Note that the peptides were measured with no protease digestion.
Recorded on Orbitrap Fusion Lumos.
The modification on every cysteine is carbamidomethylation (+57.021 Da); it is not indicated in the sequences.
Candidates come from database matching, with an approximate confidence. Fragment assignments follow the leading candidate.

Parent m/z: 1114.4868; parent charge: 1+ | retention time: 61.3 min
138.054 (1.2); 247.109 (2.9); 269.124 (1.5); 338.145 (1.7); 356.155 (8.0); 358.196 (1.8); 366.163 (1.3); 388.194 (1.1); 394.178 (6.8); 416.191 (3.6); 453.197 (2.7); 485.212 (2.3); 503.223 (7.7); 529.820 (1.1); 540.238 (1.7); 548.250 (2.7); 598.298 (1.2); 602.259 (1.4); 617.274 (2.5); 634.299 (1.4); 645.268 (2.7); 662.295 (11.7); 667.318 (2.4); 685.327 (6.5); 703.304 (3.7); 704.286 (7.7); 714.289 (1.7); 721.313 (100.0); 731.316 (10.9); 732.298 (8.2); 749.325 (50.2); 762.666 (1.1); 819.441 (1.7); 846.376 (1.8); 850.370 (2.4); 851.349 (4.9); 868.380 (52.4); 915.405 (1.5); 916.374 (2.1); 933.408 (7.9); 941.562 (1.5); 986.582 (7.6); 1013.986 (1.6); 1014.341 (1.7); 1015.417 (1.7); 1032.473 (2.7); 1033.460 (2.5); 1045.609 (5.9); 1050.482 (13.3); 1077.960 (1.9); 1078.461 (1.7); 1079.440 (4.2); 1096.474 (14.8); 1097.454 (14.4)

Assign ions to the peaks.
247.109 is b2; 269.124 is int(PGN); 356.155 is int(PGNS); 366.163 is y3; 394.178 is b3; 416.191 is int(FPGN); 453.197 is y4; 540.238 is int(PGNSPS); 548.250 is b5; 598.298 is b6-CH4SO; 634.299 is a6; 645.268 is b6-NH3; 662.295 is b6; 685.327 is b7-CH4SO; 703.304 is y7-H2O; 704.286 is y7-NH3; 721.313 is y7; 731.316 is b7-H2O; 732.298 is b7-NH3; 749.325 is b7; 846.376 is b8; 850.370 is y8-H2O; 851.349 is y8-NH3; 868.380 is y8; 915.405 is b9-H2O; 916.374 is b9-NH3; 933.408 is b9; 1015.417 is y9; 1050.482 is p-CH4SO; 1096.474 is p-H2O; 1097.454 is p-NH3

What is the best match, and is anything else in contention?
VM(ox)FPGNSPSY (prob. 0.99)

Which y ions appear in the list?
y3, y4, y7, y8 and y9.

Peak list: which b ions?
b2, b3, b5, b6, b7, b8 and b9.